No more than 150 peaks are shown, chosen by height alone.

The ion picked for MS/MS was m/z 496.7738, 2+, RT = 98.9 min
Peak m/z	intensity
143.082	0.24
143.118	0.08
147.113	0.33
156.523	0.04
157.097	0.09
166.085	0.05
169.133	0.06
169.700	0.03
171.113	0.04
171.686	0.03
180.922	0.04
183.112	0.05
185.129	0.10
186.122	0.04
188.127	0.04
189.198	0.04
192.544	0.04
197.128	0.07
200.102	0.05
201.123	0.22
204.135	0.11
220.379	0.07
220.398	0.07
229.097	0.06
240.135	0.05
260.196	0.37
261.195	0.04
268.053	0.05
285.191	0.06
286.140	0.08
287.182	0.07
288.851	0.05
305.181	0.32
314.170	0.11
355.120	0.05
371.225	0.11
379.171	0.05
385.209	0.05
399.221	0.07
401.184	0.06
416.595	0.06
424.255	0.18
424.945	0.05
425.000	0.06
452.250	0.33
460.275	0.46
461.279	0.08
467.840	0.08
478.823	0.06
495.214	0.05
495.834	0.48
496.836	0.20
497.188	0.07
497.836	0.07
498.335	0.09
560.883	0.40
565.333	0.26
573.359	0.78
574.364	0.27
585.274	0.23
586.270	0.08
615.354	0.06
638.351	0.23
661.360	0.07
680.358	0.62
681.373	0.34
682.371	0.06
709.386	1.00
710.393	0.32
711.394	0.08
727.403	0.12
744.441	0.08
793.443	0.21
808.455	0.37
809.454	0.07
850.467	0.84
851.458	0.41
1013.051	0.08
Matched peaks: 850.467 (y8), 680.358 (y6), 147.113 (y1), 452.250 (y4), 305.181 (y3), 565.333 (y5), 143.082 (b1), 793.443 (y7), 204.135 (y2), 286.140 (internal GID), 399.221 (internal GIDI), 285.191 (a3), 200.102 (b2), 186.122 (y2-H2O)
Sequence: (+43.01)-VGIDIFTGK, probability 0.99
Modified residues: carbamylation on the N-terminus
Formula: C45H73N11O14
Calculated monoisotopic mass: 991.5338 Da
Intensity explained: 28%
Bonds covered: 8 of 8
Observed mass: 991.533 Da
Order not fixed by the main ion series: none

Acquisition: The sample under study is from Homo sapiens. Sample conditions: strain: NB4; material: cells; medium: RPMI-1640; method: label-free nanoLC-MS/MS, Q Exactive, Top10 HCD. Acquired with HCD fragmentation.